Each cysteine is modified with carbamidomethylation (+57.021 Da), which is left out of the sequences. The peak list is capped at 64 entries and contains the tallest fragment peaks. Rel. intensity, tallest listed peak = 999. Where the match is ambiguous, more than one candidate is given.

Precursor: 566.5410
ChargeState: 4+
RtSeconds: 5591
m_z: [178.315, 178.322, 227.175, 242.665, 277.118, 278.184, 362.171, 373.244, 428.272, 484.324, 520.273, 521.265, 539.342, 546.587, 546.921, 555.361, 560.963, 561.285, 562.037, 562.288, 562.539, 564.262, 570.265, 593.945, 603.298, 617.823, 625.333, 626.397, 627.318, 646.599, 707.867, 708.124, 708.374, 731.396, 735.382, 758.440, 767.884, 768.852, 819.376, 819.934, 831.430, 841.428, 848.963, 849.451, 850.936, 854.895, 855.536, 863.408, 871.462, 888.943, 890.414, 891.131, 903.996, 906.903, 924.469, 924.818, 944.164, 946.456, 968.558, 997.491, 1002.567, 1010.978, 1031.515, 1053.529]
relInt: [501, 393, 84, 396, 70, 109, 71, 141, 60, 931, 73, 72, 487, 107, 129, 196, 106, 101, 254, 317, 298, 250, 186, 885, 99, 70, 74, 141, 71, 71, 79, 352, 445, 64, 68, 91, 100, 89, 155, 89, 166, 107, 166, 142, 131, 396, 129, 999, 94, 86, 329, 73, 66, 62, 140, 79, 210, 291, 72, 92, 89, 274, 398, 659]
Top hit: LLEDDKHYFPDYTAAPVIR
Conf.: 99%
Modifications: none | Formula: C105H155N25O31 | Monoisotopic mass: 2262.1321 Da | Matched intensity: 65% | Precursor neutral mass: 2262.135 Da
Labelled peaks: 227.175 (b2); 242.665 (y4++); 278.184 (y5++); 373.244 (c3); 484.324 (y4); 539.342 (z5); 546.587 (b13+++); 546.921 (b13+++ 13C); 555.361 (y5); 562.037 (precursor-H2O++++); 562.288 (precursor-NH3++++); 562.539 (precursor-NH3++++ 13C); 570.265 (b14+++); 593.945 (b15+++); 603.298 (c5); 625.333 (y11++); 626.397 (y6); 731.396 (c6); 768.852 (b12++); 819.376 (b13++); 831.430 (z14++); 854.895 (b14++); 863.408 (c14++); 888.943 (z15++); 890.414 (b15++); 946.456 (z16++); 1010.978 (z17++); 1031.515 (c8); 1053.529 (c18++)

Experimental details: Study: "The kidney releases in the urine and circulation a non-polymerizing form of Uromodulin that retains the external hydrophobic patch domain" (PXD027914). Conditions of this sample: organism: Homo sapiens; method: Orbitrap Fusion Lumos, trypsin digest, EThcD. Peptides were generated by digestion with trypsin. Tandem mass spectra were obtained by EThcD.